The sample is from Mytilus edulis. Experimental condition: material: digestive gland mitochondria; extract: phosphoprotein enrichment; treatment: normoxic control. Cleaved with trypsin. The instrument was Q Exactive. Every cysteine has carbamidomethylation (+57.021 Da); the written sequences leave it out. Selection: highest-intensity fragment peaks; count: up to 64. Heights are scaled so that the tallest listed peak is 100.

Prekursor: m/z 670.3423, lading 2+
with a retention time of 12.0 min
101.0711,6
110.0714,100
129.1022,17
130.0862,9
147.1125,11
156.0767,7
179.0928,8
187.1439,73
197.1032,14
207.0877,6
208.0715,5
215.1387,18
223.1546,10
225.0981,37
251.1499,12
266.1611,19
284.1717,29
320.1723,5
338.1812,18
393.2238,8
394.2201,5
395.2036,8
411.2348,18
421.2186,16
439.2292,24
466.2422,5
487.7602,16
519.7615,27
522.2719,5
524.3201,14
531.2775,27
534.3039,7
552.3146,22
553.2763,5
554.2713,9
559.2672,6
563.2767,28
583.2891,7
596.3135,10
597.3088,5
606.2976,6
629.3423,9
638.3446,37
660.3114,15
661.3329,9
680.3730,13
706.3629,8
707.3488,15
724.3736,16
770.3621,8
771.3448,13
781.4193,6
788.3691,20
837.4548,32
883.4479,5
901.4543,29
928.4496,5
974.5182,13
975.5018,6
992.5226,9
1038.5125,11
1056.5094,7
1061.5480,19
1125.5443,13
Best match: TLSHLQTM[Oxidation]QHK, probability 0.99
PTMs: oxidation on M8; Monoisotopic mass: 1338.6714 Da; Bonds covered: 9 of 10; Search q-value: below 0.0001; Precursor neutral mass: 1338.670 Da
Peak assignments: y1 = 147.1125, y2 = 284.1717, y4 = 559.2672, y5 = 660.3114, y6 = 788.3691, y7 = 901.4543, y8 = 1038.5125, y8 2+ = 519.7615, y9 = 1125.5443, y9 2+ = 563.2767, b2 = 215.1387, b4 = 439.2292, b5 = 552.3146, b6 = 680.3730, b7 = 781.4193, b8 = 928.4496, b9 = 1056.5094, y1-H2O = 129.1022, y1-NH3 = 130.0862, y2-H2O = 266.1611, y3-H2O = 394.2201, y3-NH3 = 395.2036, y5-CH4SO = 596.3135, y6-CH4SO = 724.3736, y6-H2O = 770.3621, y6-NH3 = 771.3448, y7-CH4SO = 837.4548, y7-H2O = 883.4479, y8-CH4SO = 974.5182, y8-CH4SO 2+ = 487.7602, y9-CH4SO = 1061.5480, y9-CH4SO 2+ = 531.2775, y9-H2O 2+ = 554.2713, b4-H2O = 421.2186, b5-H2O = 534.3039, a2 = 187.1439, a4 = 411.2348, a5 = 524.3201, prec-CH4SO 2+ = 638.3446, prec-H2O 2+ = 661.3329, int(SH-CO) = 197.1032, int(SH-H2O) = 207.0877, int(HL-CO) = 223.1546, int(SH) = 225.0981, int(HL) = 251.1499, int(LSH-H2O) = 320.1723, int(LSH) = 338.1812, int(SHLQ) = 466.2422, imm. Q = 101.0711, imm. H = 110.0714